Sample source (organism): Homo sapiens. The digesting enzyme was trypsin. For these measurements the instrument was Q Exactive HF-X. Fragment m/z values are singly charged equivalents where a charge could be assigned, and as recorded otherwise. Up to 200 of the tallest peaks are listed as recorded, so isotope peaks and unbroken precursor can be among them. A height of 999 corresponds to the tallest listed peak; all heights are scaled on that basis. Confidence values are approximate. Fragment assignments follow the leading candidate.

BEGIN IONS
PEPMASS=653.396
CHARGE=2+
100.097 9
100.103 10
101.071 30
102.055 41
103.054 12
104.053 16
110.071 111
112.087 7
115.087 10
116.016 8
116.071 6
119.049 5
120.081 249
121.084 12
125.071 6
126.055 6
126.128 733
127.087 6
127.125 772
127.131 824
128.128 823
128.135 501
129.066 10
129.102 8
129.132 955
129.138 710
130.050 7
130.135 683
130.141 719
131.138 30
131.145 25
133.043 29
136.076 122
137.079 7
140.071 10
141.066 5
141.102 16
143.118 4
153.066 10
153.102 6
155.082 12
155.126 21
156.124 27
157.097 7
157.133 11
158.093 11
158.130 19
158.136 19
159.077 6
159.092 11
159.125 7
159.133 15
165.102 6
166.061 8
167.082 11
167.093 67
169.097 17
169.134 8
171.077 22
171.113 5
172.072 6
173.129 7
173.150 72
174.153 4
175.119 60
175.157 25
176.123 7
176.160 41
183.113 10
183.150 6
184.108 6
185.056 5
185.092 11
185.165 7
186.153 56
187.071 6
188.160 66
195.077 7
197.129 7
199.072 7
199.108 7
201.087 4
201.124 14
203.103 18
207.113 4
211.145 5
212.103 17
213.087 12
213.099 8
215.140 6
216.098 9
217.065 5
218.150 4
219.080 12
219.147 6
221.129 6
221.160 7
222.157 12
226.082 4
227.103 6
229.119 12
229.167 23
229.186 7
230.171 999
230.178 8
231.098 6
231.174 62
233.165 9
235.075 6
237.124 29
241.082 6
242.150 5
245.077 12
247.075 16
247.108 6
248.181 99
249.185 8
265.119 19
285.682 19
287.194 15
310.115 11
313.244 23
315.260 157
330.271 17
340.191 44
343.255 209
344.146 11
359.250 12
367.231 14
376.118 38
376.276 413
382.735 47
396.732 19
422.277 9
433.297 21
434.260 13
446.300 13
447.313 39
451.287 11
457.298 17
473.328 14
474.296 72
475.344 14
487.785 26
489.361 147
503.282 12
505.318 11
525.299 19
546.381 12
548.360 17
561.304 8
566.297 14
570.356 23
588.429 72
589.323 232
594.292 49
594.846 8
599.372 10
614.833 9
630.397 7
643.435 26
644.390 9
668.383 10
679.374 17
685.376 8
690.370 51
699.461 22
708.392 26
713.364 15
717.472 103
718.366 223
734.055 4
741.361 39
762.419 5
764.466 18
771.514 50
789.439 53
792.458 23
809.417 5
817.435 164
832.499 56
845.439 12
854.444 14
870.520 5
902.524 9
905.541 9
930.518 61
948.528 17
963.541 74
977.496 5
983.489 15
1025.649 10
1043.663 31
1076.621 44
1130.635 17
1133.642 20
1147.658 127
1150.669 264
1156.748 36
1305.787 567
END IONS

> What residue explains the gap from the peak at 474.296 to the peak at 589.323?
Gap: 115.027 | Match: aspartate (D) | Residue mass: 115.027

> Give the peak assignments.
376.276: y1; 489.361: y2; 588.429: y3; 717.472: y4; 832.499: y5; 963.541: y6; 343.255: b1; 474.296: b2; 589.323: b3; 718.366: b4; 817.435: b5; 930.518: b6; 359.250: y1-NH3; 699.461: y4-H2O; 315.260: a1; 446.300: a2; 690.370: a4; 789.439: a5; 902.524: a6; 644.390: parent-H2O²⁺; 1305.787: parent; 344.146: internal DEV; 376.118: internal MDE; 102.055: immonium E; 104.053: immonium M; 230.171: cleaved tag; 126.128: reporter; 127.125: reporter; 127.131: reporter; 128.128: reporter; 128.135: reporter; 129.132: reporter; 129.138: reporter; 130.135: reporter; 130.141: reporter; 131.138: reporter; 131.145: reporter; 231.174: cleaved tag isotope

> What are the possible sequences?
  (tmt)-LMDEVIK(tmt) 99%

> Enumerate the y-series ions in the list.
y1, y2, y3, y4, y5 and y6.

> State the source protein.
Exosome complex component RRP43 (EXOSC8, Q96B26), residues 265 to 271.

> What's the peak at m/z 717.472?
m/z 717.472 corresponds to y4, i.e. the last 4 residues (EVIK), charge 1+.